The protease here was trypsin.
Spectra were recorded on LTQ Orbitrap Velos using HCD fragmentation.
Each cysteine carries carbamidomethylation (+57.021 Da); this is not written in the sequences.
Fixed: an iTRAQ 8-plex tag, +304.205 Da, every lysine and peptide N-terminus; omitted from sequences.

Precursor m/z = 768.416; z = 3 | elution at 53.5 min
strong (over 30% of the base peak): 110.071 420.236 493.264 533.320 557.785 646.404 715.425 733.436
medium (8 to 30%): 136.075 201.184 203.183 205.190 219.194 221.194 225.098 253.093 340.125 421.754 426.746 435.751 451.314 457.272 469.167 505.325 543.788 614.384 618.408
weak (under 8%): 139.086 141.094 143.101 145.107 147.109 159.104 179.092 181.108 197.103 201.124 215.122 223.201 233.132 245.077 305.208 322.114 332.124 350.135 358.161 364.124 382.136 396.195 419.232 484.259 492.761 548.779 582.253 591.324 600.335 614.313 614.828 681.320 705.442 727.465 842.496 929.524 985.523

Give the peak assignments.
493.26 b6(2+)
420.24 b1
110.07 imm H
533.32 b2
557.79 b7(2+)
646.40 b3
733.44 b4
715.43 b4-H2O
340.13 int SHD
451.31 y1
253.09 int HD
225.10 int SH
614.38 y2
618.41 a3
435.75 b5(2+)
505.33 a2
426.75 b5-H2O(2+)
469.17 int SHDE
421.75 y4(2+)
136.08 imm Y
382.14 int HDE
197.10 int SH-CO
245.08 int DE
322.11 int SHD-H2O
364.12 int HDE-H2O
484.26 b6-H2O(2+)
548.78 b7-H2O(2+)
727.47 y3
705.44 a4
350.14 int FSD
305.21 cleaved tag
842.50 y4
985.52 b6
614.31 b8(2+)
201.12 int IS
929.52 y5
358.16 int DEL
332.12 int FSD-H2O

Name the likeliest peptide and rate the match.
  DLISHDELFSDIYK (confidence 0.99)

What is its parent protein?
Translationally-controlled tumor protein (Tpt1, P63029, Rattus norvegicus), residues 6 to 19; the same sequence is also encoded elsewhere (other genes: 2).

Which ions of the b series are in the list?
b1, b2, b3, b4, b5, b6, b7 and b8.

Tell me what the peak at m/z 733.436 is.
Peak at m/z 733.436, assigned b4: the first 4 residues (DLIS), charge 1+.

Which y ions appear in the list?
y1, y2, y3, y4 and y5.